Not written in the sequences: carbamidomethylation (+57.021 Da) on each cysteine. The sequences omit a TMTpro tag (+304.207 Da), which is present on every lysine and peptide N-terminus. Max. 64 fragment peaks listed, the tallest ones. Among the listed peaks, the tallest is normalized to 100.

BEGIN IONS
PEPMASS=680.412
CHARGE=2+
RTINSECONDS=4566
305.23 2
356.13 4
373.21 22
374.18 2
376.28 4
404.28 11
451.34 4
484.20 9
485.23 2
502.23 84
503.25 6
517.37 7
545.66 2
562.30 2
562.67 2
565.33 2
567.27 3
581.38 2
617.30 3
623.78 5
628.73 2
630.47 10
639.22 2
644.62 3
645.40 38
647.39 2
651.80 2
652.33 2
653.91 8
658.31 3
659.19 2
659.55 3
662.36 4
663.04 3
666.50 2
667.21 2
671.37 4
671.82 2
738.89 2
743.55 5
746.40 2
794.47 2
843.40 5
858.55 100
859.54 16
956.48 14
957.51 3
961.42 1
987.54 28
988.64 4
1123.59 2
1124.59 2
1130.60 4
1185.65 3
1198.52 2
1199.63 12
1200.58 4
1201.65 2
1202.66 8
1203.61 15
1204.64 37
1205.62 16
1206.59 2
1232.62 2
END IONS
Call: VLLLDEPTR
Certainty: moderate, 65%
Other possibilities: VLILDEPTR (very weak, 30%)
Precursor neutral mass: 1358.809 Da
Labelled peaks for the leading candidate: 356.13: y3-NH3 | 373.21: y3 | 374.18: y3 isotope | 376.28: a1 | 404.28: b1 | 484.20: y4-H2O | 502.23: y4 | 503.25: y4 isotope | 517.37: b2 | 617.30: y5 | 630.47: b3 | 671.37: prec-H2O++ | 743.55: b4 | 843.40: y7 | 858.55: b5 | 859.54: b5 isotope | 956.48: y8 | 957.51: y8 isotope | 987.54: b6 | 988.64: b6 isotope | 1185.65: b8

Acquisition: In terms of species, the sample is from Streptomyces formicae. Conditions of this sample: material: whole-cell biomass; medium: SFM agar; time: 5 days growth. The proteins were cleaved with trypsin. The fragmentation method was CID, and the measurements were made on Orbitrap Eclipse. Expect fragment mass errors of up to 0.5 m/z.